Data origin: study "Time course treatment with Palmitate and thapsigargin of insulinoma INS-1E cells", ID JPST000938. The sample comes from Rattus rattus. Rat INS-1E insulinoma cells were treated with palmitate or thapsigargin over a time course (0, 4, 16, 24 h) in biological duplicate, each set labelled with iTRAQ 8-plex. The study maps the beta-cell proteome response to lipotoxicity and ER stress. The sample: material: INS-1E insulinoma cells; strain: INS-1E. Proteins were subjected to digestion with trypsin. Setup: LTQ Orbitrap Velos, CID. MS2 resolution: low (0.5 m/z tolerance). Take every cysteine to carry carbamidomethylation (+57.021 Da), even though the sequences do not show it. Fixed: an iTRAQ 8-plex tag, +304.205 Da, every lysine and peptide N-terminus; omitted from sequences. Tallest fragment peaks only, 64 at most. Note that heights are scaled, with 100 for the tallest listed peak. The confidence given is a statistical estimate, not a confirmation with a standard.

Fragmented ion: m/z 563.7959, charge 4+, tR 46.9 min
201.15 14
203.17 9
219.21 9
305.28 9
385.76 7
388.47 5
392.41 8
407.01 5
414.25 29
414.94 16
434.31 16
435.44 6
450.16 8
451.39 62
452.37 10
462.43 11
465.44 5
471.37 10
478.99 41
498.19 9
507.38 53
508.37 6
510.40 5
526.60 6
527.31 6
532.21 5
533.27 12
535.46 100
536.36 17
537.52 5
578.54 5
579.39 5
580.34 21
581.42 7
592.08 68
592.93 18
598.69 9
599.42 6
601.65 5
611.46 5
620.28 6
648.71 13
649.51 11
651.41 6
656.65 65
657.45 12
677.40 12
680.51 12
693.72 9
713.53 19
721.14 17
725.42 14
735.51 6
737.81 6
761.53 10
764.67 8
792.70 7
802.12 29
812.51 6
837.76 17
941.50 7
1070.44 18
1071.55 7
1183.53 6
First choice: none found
Observed mass: 2251.154 Da